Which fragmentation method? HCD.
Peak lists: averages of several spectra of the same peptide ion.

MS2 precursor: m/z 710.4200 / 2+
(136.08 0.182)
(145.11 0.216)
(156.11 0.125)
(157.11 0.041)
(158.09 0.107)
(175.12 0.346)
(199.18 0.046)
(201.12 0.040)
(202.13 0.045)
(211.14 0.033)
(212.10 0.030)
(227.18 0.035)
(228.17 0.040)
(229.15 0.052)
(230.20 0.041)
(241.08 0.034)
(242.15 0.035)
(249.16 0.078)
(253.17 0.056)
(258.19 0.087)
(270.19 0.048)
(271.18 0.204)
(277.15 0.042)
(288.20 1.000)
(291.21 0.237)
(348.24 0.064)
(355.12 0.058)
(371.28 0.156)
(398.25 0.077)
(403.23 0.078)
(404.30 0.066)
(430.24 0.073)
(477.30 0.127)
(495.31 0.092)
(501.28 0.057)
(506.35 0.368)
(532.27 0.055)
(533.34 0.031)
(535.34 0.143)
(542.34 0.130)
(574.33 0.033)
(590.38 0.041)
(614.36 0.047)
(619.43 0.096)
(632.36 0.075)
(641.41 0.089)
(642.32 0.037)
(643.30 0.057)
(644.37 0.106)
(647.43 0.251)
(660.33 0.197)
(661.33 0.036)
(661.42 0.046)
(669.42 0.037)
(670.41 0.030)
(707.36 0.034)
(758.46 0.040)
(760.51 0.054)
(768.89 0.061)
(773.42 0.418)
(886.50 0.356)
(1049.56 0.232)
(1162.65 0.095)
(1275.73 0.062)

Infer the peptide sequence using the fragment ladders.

Precursor m/z = 710.4200, charge = 2+, neutral mass = 1418.825 Da.

y ladder, read from the C-terminal end, beginning with water plus a proton (19.018):
y1 175.12: +156.10 = R
y2 288.20: +113.08 = L/I
y3 403.23: +115.03 = D
y4 532.27: +129.04 = E
y5 660.33: +128.06 = Q
y6 773.42: +113.09 = L/I
y7 886.50: +113.08 = L/I
y8 1049.56: +163.06 = Y
y9 1162.65: +113.09 = L/I
Going from the last y ion to the whole peptide (MH+): 257.18 = L/I with the terminal +144.10

b series, N-terminal residue first, counted from a proton (1.007):
b1 258.19: +257.18 = L/I with the terminal +144.10
b2 371.28: +113.09 = L/I
b4 647.43: +276.15 = tentatively L/I + Y, order unknown
b5 760.51: +113.08 = L/I

For the matched peptide, [iTRAQ4plex]-LLYIIQEDLR, the calculated mass is 1418.826 Da. Note that the steps do not separate L from I.

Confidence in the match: firm
What each peak is:
136.08	Y immonium
145.11	whole tag
157.11	y1-H2O
158.09	y1-NH3
175.12	y1
199.18	internal II-CO
227.18	internal II
230.20	a1
242.15	internal IQ
249.16	internal LY-CO
258.19	b1
270.19	y2-H2O
271.18	y2-NH3
277.15	internal LY
288.20	y2
371.28	b2
403.23	y3
506.35	a3
532.27	y4
619.43	a4
642.32	y5-H2O
643.30	y5-NH3
647.43	b4
660.33	y5
661.33	y5+i
760.51	b5
773.42	y6
886.50	y7
1049.56	y8
1162.65	y9